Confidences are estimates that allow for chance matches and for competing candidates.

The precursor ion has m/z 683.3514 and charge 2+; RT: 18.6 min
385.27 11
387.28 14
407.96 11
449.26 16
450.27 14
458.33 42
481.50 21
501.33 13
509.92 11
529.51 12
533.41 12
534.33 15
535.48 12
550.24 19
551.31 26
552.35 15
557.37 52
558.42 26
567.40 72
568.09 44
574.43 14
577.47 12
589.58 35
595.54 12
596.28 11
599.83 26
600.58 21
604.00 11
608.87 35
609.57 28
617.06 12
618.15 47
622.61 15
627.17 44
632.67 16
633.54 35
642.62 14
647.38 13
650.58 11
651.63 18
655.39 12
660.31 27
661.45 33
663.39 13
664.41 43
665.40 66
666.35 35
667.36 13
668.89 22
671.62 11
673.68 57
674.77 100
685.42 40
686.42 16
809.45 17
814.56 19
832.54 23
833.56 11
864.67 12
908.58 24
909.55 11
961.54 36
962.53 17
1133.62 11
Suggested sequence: TRAEVKFEGDTL
P(correct): 99%
Not ruled out: none in contention
Monoisotopic mass: 1364.6936 Da; Precursor mass error: -3.9 ppm; Matched intensity: 34%; Cleavages seen: 6 of 11; Species: Aequorea victoria; Termini: one end was not made by the enzyme; Residues the ladder does not order: T1-E4, G9-D10, T11-L12
Marked peaks: 387.28: y4-H2O, 458.33: b4, 534.33: y5, 557.37: b5, 567.40: b10++, 663.39: y6-H2O, 674.77: prec-H2O++, 685.42: b6, 686.42: b6 M+1, 809.45: y7, 814.56: b7-H2O, 832.54: b7, 833.56: b7 M+1, 908.58: y8, 909.55: y8 M+1, 961.54: b8, 962.53: b8 M+1, 1133.62: b10

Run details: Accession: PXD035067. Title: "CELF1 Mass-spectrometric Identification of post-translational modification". The biological material was derived from Homo sapiens. Recorded for this sample: strain: MCF-10A; material: cells, GFP-CELF1 immunoprecipitate gel band; genotype: overexpression of GFP-tagged wild-type CELF1; extract: chymotrypsin digest. The sample was digested using chymotrypsin. Instrument used: Orbitrap Fusion Lumos. Fragmentation used: CID. Fragment masses are of low resolution, good to about 0.5 m/z.